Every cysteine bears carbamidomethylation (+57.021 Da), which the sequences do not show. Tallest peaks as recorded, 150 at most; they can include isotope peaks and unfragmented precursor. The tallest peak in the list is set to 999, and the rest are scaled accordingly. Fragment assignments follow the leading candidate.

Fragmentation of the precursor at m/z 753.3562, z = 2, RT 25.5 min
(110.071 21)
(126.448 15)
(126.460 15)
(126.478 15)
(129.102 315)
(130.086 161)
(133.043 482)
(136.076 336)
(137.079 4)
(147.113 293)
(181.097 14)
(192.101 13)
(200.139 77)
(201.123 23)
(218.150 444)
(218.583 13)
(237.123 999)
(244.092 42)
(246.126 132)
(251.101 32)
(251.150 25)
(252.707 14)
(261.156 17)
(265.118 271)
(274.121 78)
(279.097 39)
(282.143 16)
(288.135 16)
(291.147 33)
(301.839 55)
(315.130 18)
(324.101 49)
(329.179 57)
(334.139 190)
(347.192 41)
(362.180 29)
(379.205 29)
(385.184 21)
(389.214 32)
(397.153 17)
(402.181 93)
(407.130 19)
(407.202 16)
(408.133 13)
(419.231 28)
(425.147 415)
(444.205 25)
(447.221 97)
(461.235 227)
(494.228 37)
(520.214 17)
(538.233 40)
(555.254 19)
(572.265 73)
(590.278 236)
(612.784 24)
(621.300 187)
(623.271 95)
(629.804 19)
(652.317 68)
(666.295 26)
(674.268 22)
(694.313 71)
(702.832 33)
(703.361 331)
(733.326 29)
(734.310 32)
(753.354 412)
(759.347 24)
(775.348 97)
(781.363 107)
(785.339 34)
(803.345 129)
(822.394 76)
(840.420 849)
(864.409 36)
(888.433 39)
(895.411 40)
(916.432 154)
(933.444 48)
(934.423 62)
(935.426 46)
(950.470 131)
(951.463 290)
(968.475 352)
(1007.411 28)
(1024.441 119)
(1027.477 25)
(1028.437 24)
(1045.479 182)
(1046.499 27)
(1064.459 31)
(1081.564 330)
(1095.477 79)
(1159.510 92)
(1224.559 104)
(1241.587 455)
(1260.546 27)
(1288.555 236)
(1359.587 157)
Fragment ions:
- 147.113: y1
- 218.150: y2
- 347.192: y3
- 461.235: y4
- 590.278: y5
- 703.361: y6
- 840.420: y7
- 968.475: y8
- 1081.564: y9
- 1241.587: y10
- 621.300: y10++
- 702.832: y11++
- 265.118: b2
- 425.147: b3
- 538.233: b4
- 666.295: b5
- 803.345: b6
- 402.181: b6++
- 916.432: b7
- 1045.479: b8
- 1159.510: b9
- 1288.555: b10
- 1359.587: b11
- 129.102: y1-H2O
- 130.086: y1-NH3
- 200.139: y2-H2O
- 201.123: y2-NH3
- 329.179: y3-H2O
- 444.205: y4-NH3
- 572.265: y5-H2O
- 950.470: y8-H2O
- 951.463: y8-NH3
- 1224.559: y10-NH3
- 612.784: y10-NH3++
- 694.313: y11-NH3++
- 785.339: b6-H2O
- 1027.477: b8-H2O
- 1028.437: b8-NH3
- 237.123: a2
- 397.153: a3
- 888.433: a7
- 753.354: precursor++
- 244.092: int EN
- 246.126: int CL-CO
- 251.150: int HL
- 274.121: int CL
- 315.130: int NEA
- 324.101: int YC
- 379.205: int LQH
- 110.071: imm H
- 133.043: imm C(cam)
- 136.076: imm Y
- 137.079: imm Y isotope
Best match: TYCLQHLENEAK
P(correct): 99%
Modified residues: only the fixed ones
Molecular formula: C64H100N18O22S
Calculated monoisotopic mass: 1504.6980 Da
Precursor mass error: -0.1 ppm
Intensity explained: 83%
Cleavages seen: 11 of 11
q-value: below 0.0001
Protein match: Phosphomannomutase (SMACR_00611, A0A8S8ZKK7)
Location: 203-214
Precursor neutral mass: 1504.698 Da

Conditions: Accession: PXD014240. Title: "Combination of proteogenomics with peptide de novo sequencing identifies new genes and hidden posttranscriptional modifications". Sample species: Sordaria macrospora. Experimental condition: strain: R19027 (wild type); genotype: wild type; genome: PRJNA391581; material: mycelium; time: 7 days; medium: BMM liquid medium; method: trypsin digestion, pH 8. The peptides result from digestion with trypsin.